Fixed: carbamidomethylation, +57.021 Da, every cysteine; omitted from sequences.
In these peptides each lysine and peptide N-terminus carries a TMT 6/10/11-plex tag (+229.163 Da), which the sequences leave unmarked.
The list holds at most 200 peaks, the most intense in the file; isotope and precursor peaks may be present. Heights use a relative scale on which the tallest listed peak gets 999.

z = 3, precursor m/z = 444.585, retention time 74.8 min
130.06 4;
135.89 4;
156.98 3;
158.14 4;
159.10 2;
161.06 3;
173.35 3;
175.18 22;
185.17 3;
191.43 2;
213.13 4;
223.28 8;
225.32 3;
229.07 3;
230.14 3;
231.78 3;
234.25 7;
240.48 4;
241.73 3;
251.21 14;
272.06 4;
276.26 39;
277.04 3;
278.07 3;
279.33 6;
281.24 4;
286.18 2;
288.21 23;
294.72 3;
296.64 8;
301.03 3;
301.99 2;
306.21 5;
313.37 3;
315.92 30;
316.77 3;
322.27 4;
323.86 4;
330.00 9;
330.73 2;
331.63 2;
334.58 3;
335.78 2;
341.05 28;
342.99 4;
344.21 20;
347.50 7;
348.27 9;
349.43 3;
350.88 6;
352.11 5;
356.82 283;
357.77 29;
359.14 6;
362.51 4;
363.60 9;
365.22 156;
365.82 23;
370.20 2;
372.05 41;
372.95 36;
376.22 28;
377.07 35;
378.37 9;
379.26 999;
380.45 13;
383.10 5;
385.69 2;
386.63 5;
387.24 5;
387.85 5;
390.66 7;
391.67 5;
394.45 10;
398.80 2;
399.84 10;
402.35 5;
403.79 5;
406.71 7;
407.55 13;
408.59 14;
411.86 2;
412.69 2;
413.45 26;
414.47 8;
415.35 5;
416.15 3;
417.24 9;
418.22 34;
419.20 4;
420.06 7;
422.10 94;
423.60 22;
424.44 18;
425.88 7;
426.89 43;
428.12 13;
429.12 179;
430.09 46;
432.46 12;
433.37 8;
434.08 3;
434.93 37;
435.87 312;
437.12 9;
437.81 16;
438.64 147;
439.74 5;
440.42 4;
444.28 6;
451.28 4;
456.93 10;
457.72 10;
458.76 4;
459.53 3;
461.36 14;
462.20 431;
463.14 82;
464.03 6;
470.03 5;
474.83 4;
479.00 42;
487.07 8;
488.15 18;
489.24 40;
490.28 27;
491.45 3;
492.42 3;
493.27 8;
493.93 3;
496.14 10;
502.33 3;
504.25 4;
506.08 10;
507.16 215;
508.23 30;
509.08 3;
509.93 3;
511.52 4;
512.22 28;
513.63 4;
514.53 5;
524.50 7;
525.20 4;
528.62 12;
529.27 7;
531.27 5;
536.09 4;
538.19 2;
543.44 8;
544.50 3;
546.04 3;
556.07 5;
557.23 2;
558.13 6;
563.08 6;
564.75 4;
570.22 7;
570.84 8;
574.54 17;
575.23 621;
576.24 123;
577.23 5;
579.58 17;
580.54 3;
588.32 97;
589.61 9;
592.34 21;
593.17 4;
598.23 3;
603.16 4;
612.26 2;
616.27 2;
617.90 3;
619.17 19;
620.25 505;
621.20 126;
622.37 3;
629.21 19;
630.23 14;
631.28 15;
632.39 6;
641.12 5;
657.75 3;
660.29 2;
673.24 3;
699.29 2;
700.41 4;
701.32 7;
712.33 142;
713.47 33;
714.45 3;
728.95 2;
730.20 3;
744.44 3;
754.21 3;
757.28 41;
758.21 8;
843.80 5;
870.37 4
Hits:
* NYLHLWTR (99%)
Theoretical neutral mass: 1330.7349 Da; From protein: Structural maintenance of chromosomes flexible hinge domain-containing protein 1 (Smchd1, Q6P5D8); Observed mass: 1330.733 Da; Order not shown by the fragments: W6-T7
Matched peaks:
* 175.18 = y1
* 288.21 = y4^2
* 344.21 = b1
* 356.82 = y5^2
* 379.26 = b4^2
* 435.87 = b5^2
* 438.64 = parent-H2O^3
* 462.20 = y3
* 463.14 = y3+i
* 489.24 = b2-H2O
* 507.16 = b2
* 508.23 = b2+i
* 575.23 = y4
* 576.24 = y4+i
* 592.34 = a3
* 620.25 = b3
* 621.20 = b3+i
* 712.33 = y5
* 713.47 = y5+i
* 757.28 = b4
* 758.21 = b4+i

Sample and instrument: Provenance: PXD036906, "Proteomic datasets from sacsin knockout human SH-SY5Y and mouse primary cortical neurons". Taxon: Mus musculus. The peptides result from digestion with trypsin. Ion dissociation was performed by CID. Expect fragment mass errors of up to 0.5 m/z.